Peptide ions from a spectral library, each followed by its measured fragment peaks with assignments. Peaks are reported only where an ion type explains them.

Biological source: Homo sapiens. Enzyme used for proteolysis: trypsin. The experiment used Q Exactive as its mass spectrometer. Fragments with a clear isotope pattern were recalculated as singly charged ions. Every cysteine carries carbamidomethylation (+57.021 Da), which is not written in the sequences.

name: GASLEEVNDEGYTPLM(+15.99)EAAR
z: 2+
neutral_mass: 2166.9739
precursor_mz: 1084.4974
mzs: [129.066, 136.077, 175.120, 216.099, 246.157, 311.174, 317.195, 803.409, 840.461, 904.458, 1003.522, 1060.552, 1124.544, 1189.595, 1253.578, 1368.621, 1418.653, 1482.673, 1517.731]
intensities: [176, 999, 419, 511, 298, 196, 163, 921, 287, 324, 140, 769, 550, 460, 153, 192, 782, 661, 460]
annotation: ["b2", "Imm-Y", "y1", "b3", "y2", "b4-H2O", "y3", "y7", "y8-CH4SO", "y8", "y9-CH4SO", "y10-CH4SO", "y10", "y11-CH4SO", "y11", "y12", "y13-CH4SO", "y13", "y14-CH4SO"]
Chance of being right: 99%